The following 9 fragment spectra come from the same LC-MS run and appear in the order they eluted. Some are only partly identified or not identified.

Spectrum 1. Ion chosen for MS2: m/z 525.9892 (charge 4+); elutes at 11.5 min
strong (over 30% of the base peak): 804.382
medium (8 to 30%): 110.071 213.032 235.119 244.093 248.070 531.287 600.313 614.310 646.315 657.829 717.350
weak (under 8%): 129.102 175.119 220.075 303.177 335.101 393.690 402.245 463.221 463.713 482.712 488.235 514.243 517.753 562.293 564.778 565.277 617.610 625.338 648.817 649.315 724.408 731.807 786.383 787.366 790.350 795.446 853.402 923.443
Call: SEDSIAGSGVEHSTPDTEPGK as its M+1 isotope (doubtful); alternatively DLTHSDSESSLHMSDRQR (doubtful)
More than one sequence is compatible with the scan.
Matched peaks (top candidate):
646.315  y6
110.071  immonium H
531.287  y5
129.102  y1-H2O
649.315  y12++ M+1
648.817  y12++
514.243  y5-NH3

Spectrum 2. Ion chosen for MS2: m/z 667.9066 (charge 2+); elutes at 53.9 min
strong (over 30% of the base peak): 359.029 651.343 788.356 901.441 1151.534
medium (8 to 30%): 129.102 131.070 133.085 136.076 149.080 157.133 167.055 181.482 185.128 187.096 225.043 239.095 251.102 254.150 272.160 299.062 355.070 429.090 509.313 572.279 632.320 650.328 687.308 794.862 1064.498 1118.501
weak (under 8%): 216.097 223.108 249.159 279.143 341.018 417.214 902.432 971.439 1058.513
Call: unknown

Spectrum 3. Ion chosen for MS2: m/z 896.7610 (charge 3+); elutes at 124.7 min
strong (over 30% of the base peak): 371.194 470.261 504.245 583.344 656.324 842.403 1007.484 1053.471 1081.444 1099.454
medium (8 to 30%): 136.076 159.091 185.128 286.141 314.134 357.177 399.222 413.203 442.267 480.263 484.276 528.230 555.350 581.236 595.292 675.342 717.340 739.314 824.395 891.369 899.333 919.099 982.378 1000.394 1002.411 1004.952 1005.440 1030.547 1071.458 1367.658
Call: AIVDALPPPC(cam)ESAC(cam)TVPTDVDKWF (fairly confident)
Elemental formula: C120H182N28O38S2; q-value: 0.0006; Species: Homo sapiens; Specificity: one end was not made by the enzyme; Order not fixed by the main ion series: A1-I2, V3-D4, P8-V16, P17-V20, K22-F24
Matched peaks:
1007.484  y8
470.261  b5
1053.471  y18++
583.344  b6
656.324  int PTDVDK
504.245  y8++
528.230  int PTDVD
1004.952  y17++
159.091  immonium W
185.128  b2
442.267  a5
555.350  a6
399.222  b4
413.203  int VPTD
581.236  int PPPC(cam)E
286.141  int VDA
595.292  y4
480.263  y3
314.134  int PTD

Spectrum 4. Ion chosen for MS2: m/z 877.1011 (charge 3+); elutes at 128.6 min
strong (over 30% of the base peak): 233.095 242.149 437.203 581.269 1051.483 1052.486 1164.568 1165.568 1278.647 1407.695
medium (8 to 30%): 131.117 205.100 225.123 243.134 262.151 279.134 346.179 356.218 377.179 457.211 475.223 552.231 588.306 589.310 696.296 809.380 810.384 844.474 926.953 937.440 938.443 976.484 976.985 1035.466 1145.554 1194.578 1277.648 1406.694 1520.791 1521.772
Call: IQVDAYFSPIHSQLDHLLDPSSF (tentative)
Matched peaks:
242.149  b2
437.203  y4
1194.578  y21++
225.123  b2-NH3
552.231  y5

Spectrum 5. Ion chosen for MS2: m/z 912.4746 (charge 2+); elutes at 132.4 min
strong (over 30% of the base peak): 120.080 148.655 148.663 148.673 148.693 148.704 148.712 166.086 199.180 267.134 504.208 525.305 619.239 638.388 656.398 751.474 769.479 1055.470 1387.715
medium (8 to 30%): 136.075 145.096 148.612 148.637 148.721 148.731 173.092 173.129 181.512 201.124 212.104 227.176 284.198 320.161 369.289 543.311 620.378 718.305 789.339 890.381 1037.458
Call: LIGLSATLPNYEDVATF (fairly confident)
Elemental formula: C84H130N18O27; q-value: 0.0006; Species: Homo sapiens; Specificity: one end was not made by the enzyme; Order not fixed by the main ion series: L4-T7, P9-D13, V14-A15
Matched peaks:
619.239  int PNYED
267.134  y2
656.398  b7
638.388  b7-H2O
1387.715  b13
166.086  y1
751.474  b8-H2O
769.479  b8
120.080  immonium F
199.180  a2
1055.470  y9
504.208  int PNYE
1037.458  y9-H2O
284.198  b3
227.176  b2
136.075  immonium Y
718.305  int PNYEDV
201.124  int LS
173.092  int AT
212.104  int PN
320.161  y3-H2O
145.096  int AT-CO
173.129  int LS-CO

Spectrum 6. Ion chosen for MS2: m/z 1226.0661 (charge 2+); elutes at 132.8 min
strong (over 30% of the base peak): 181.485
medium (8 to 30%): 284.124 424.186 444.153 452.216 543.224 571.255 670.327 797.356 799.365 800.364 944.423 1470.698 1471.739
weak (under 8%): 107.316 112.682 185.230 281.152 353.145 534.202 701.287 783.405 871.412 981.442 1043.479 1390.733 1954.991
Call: LMEPYYFVEVQAPADC(cam)VSAVY (fairly confident)
Elemental formula: C113H163N23O34S2; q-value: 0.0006; Species: Homo sapiens; Specificity: one end was not made by the enzyme; Order not fixed by the main ion series: L1-Y6, E9-A12, P13-A19, V20-Y21
Matched peaks:
944.423  b7
797.356  b6
1470.698  b12
281.152  y2
981.442  y9
1043.479  b8

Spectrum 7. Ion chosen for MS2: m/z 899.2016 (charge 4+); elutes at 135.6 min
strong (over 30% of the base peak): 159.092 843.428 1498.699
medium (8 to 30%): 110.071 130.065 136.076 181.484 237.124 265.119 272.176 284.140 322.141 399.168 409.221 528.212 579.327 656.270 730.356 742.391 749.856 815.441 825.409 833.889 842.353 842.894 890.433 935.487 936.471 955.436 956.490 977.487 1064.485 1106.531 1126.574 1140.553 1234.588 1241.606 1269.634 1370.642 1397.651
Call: none found

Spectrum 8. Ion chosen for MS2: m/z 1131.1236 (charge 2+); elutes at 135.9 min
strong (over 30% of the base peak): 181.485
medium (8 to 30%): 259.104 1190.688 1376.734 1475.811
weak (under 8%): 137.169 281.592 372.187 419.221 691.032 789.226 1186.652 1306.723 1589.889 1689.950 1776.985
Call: NSGLLSTLVADLQLIDFEGKK (fairly confident)
Elemental formula: C101H169N25O33; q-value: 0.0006; Species: Homo sapiens; Specificity: one end was not made by the enzyme; Order not fixed by the main ion series: N1-G3, T7-L8, A10-D11, L12-K21
Matched peaks:
1376.734  y12
1475.811  y13
259.104  b3
1190.688  y10
1776.985  y16
1689.950  y15
372.187  b4

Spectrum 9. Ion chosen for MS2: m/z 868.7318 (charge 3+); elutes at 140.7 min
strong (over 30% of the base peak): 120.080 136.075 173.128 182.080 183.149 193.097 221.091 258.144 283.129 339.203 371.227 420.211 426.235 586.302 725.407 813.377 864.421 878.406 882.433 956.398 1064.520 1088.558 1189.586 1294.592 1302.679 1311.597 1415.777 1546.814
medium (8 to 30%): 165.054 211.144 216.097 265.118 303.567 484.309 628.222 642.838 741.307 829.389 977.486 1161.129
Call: GYEDYLQSPLQPLMDNLESQTY (fairly confident)
Elemental formula: C115H170N26O41S; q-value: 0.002; Species: Homo sapiens; Specificity: one end was not made by the enzyme; Order not fixed by the main ion series: G1-Y2, E3-Y5, Q7-S8, P9-Q11, P12-Q20
Matched peaks:
283.129  y2
182.080  y1
136.075  immonium Y
1294.592  b11
193.097  a2
339.203  int PLQ
221.091  b2
956.398  b8
426.235  int LQSP
628.222  b5
741.307  b6
265.118  y2-H2O

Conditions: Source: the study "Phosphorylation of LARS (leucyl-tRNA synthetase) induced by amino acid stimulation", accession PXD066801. Origin (species): Homo sapiens. The sample: strain: HEK293T; material: cells; genotype: overexpression of FLAG-tagged LARS; extract: anti-FLAG affinity purification, in-gel digest of LARS band. Enzyme: trypsin. Analysis was carried out on Orbitrap Eclipse.